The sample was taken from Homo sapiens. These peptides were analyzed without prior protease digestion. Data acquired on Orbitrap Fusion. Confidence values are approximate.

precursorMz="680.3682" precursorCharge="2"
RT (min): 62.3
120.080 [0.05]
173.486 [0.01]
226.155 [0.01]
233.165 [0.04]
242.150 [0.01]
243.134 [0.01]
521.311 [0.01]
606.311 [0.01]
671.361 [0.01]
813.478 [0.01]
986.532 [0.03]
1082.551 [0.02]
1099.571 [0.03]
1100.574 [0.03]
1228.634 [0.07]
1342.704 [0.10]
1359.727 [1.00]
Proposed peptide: FLDNGPKTINQI (90%)
Mods: none | Chemical formula: C61H98N16O19 | Calculated monoisotopic mass: 1358.7194 Da | Mass error: +1.8 ppm | Explained intensity: 90% | Bond coverage: 5 of 11 | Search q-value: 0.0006 | Source protein: Eukaryotic translation initiation factor 4 gamma 2 (EIF4G2, P78344) | Position in protein: 315-326 | Neutral mass: 1358.722 Da
Peak labels: parent 1359.73, b11 1228.63, imm F 120.08, a2 233.17, b10 1100.57, b9 986.53, y10 1099.57, y2-H2O 242.15, b11-NH3++ 606.31, y7 813.48, parent-H2O++ 671.36, y2-NH3 243.13